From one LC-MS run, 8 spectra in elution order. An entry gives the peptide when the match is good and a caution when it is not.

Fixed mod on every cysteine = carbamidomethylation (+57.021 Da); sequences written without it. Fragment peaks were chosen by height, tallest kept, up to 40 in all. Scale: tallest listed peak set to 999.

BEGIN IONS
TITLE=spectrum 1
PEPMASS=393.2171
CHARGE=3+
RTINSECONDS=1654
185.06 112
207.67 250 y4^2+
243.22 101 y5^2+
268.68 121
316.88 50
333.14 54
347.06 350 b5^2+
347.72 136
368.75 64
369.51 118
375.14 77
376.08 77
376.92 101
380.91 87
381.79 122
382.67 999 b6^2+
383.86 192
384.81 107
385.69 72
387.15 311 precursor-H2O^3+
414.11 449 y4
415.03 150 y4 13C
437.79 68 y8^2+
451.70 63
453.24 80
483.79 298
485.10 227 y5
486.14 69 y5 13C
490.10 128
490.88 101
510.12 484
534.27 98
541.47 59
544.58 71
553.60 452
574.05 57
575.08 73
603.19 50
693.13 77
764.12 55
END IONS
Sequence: FRPYEAPVAK 90%

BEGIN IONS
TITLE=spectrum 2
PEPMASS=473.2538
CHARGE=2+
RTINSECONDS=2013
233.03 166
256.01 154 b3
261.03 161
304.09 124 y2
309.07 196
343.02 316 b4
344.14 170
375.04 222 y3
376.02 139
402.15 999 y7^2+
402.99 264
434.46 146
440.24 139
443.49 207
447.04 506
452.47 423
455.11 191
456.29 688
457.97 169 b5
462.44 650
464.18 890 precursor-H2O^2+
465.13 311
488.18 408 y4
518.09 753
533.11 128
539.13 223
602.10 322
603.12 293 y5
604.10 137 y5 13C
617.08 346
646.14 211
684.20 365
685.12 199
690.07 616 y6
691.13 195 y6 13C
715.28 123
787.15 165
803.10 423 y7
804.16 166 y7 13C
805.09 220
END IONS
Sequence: AALSDLAER 99%

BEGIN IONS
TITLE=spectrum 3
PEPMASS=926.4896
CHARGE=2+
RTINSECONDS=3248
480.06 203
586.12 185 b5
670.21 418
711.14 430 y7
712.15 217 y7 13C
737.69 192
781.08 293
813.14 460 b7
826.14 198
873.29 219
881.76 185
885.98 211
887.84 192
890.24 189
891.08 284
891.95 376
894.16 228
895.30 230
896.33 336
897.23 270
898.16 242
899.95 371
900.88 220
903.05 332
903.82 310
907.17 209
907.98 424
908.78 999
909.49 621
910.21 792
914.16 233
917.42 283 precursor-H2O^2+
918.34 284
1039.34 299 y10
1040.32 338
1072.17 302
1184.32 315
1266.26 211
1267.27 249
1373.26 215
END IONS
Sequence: HGDYINIITNPSLAPAR 60% / another sequence or form 40%

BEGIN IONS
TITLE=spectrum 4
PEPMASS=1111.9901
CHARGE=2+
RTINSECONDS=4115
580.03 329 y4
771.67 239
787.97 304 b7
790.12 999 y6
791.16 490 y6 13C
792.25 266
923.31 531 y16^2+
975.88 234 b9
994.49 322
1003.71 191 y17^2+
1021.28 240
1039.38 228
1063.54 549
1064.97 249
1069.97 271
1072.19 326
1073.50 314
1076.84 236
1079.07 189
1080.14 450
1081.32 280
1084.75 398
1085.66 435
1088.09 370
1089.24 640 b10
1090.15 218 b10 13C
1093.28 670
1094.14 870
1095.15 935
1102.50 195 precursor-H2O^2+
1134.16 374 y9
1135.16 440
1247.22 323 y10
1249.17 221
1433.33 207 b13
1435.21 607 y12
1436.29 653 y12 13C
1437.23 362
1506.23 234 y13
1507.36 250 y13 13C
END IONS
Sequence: GCCPELAGMLDTQPICLCK 90%

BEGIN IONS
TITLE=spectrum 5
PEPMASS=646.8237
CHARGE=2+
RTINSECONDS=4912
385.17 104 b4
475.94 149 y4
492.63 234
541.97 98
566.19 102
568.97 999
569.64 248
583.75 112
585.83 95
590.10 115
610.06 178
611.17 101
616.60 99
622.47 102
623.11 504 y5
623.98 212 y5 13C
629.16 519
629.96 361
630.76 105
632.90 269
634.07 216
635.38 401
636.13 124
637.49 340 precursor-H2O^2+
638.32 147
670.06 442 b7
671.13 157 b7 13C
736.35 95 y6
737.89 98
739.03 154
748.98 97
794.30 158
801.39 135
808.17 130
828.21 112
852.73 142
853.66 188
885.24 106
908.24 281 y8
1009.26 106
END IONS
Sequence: GDIVTAIM(+15.99)ELTN 90%

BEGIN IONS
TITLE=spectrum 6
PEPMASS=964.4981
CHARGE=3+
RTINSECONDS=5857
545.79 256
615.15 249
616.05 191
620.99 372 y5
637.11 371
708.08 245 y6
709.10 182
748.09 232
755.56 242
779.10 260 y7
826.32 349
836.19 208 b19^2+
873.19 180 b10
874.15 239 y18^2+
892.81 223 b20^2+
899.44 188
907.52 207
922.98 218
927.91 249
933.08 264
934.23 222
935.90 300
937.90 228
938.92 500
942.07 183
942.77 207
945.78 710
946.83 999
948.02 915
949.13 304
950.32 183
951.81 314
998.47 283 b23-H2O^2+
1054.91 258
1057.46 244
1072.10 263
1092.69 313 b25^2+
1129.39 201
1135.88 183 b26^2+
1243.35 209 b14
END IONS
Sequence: SAGITSDVAASALVGASNVLGTAVASSLMDR 60% / another sequence or form 40%

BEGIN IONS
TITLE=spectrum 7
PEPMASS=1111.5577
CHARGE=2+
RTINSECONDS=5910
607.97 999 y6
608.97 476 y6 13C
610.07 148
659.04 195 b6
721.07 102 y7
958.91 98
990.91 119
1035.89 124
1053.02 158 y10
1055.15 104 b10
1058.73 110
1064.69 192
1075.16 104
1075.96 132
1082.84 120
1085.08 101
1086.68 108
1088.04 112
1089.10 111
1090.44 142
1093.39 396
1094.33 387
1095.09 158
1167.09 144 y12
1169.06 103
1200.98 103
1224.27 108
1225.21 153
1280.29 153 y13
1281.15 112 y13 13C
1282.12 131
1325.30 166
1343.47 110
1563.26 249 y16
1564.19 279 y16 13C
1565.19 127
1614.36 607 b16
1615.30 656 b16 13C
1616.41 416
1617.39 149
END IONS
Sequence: VLDALFPSVLGGTCAIPGAFGC 80% / another sequence or form 20%

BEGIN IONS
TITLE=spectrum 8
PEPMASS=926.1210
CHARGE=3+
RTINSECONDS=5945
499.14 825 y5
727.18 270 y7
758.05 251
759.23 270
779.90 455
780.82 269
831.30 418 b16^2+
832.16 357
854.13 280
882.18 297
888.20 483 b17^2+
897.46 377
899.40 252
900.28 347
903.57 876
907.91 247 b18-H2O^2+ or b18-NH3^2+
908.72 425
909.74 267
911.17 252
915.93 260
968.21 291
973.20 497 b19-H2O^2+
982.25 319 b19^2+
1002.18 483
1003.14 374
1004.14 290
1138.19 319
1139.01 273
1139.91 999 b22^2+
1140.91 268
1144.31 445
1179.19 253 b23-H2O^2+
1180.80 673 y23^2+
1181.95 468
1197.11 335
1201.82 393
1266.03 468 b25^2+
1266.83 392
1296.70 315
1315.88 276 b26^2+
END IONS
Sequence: TDSIPVDAETMDMLAALGMSDLPGVVK 60% / another sequence or form 40%

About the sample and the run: For digestion, trypsin was used. Fragmentation type: CID. Fragment masses are of low resolution, good to about 0.5 m/z.